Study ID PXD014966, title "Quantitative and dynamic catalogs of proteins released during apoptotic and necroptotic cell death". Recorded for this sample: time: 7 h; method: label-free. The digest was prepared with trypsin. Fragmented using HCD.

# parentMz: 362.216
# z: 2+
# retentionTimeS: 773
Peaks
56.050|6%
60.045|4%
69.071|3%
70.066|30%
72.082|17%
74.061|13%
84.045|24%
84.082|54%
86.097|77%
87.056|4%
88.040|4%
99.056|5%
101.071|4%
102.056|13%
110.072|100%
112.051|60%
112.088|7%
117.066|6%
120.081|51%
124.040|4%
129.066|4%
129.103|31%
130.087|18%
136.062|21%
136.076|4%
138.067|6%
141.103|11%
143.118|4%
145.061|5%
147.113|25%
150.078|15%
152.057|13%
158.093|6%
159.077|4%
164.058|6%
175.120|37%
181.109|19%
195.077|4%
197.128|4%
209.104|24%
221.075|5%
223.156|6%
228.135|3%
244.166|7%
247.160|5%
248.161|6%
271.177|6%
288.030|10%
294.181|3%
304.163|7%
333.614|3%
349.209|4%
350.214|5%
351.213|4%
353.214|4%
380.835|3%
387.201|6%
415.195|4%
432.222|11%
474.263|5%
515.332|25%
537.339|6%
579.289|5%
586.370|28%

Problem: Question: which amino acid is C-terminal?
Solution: R (arginine).

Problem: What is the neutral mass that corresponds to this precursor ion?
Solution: Take the m/z, subtract 1.00728, multiply what remains by 2, and you get 722.417 Da.

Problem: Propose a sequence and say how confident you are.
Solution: HAGAVIR
Reliability: 0.85

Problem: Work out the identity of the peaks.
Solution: imm. V at 72.08, imm. L/I at 86.10, imm. H at 110.07, imm. R-NH3 at 112.09, y1-NH3 at 158.09, y1 at 175.12, a2 at 181.11, b2 at 209.10, internal GAV at 228.14, y2-NH3 at 271.18, precursor-H2O^2+ at 353.21, y5 at 515.33, y6 at 586.37